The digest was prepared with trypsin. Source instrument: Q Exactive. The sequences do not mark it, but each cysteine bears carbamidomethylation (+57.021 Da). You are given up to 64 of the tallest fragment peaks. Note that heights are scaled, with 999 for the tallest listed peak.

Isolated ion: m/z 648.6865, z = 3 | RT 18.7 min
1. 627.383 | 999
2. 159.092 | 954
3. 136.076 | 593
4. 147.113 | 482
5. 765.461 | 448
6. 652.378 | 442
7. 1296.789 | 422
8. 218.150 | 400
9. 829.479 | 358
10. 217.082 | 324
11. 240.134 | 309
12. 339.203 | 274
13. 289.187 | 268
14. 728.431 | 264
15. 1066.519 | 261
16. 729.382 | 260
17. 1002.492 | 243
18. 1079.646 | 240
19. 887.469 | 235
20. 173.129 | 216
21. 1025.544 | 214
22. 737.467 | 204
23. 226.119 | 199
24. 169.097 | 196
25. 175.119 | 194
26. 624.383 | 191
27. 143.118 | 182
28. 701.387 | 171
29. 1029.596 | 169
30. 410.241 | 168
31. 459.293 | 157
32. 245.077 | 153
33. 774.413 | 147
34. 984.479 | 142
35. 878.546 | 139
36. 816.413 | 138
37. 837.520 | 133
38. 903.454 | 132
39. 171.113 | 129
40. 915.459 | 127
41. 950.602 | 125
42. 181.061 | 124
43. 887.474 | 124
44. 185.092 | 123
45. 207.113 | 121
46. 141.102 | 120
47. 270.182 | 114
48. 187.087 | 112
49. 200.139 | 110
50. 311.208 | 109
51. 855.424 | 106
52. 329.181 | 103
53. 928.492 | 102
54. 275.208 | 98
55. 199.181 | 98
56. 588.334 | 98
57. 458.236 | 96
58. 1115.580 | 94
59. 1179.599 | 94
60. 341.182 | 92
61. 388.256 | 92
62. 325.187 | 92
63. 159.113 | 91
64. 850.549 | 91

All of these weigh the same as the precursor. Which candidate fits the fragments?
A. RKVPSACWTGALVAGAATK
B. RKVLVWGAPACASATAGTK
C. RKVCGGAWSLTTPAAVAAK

Option C.

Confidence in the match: very high
What each peak is: 627.383 (y7), 159.092 (imm. W), 147.113 (y1), 218.150 (y2), 829.479 (y9), 240.134 (int. PAA), 339.203 (int. PAAV), 289.187 (y3), 728.431 (y8), 729.382 (b7), 1002.492 (b9), 887.469 (a8), 701.387 (a7), 1029.596 (y11), 410.241 (int. PAAVA), 459.293 (y5), 984.479 (b9-H2O), 915.459 (b8), 200.139 (y2-H2O), 458.236 (b8^2), 1115.580 (b10), 341.182 (int. TPAA), 388.256 (y4)